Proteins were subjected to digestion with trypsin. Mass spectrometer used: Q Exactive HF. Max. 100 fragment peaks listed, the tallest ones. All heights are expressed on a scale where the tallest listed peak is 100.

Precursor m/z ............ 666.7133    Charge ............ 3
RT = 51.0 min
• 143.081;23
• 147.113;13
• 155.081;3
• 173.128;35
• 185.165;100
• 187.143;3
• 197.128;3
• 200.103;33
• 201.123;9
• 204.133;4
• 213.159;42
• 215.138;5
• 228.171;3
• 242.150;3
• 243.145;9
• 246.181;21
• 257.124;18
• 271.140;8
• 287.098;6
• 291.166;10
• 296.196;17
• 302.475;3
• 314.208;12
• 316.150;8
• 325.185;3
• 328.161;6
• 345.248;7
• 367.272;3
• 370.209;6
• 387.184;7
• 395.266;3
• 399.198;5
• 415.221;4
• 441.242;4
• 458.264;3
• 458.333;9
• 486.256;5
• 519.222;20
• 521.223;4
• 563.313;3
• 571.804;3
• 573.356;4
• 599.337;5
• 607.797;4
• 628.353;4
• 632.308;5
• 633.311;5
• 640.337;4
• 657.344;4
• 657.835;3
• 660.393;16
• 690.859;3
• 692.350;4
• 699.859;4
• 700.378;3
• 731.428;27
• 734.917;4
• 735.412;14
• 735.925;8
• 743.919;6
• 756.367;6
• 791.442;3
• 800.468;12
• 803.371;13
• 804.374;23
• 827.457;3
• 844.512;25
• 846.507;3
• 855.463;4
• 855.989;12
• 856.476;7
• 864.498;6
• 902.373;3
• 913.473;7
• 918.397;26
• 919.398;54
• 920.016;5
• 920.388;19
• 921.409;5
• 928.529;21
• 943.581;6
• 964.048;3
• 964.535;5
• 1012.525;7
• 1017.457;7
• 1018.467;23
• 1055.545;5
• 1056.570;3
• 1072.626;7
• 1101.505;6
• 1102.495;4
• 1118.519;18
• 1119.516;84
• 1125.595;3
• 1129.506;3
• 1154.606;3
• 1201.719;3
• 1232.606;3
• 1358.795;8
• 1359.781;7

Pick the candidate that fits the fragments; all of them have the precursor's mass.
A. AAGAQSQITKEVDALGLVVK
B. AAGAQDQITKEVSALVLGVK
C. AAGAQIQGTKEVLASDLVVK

C, AAGAQIQGTKEVLASDLVVK. The b and y ions that match come to 14 for A, 10 for B and 24 for C.

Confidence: 99%
Fragment assignments: 173.128 y3++ | 200.103 b3 | 731.428 y7 | 844.512 y8 | 143.081 b2 | 928.529 y18++ | 246.181 y2 | 257.124 internal GAQ | 660.393 y6 | 735.412 y14-NH3++ | 147.113 y1 | 855.989 y16-NH3++ | 800.468 y15++ | 458.333 y4 | 243.145 a4 | 271.140 b4 | 1358.795 y13 | 316.150 internal SDL | 1072.626 y10 | 345.248 y3 | 387.184 internal LASD | 370.209 internal QIQ | 743.919 y14++ | 864.498 y16++ | 328.161 internal AGAQ | 943.581 y9 | 399.198 b5 | 1055.545 b11 | 920.016 y18-NH3++ | 415.221 internal SDLV | 734.917 y14-H2O++ | 640.337 b7 | 441.242 internal AQIQ | 573.356 y5 | 228.171 y2-H2O | 964.048 y19++ | 1154.606 b12
Probable second peptide in the scan: VITVDGNIC[Nethylmaleimide]SGK (2+, m/z 665.84): 204.133 y2 | 213.159 b2 | 291.166 y3 | 314.208 b3 | 519.222 y4 | 632.308 y5 | 803.371 y7 | 918.397 y8 | 1118.519 y10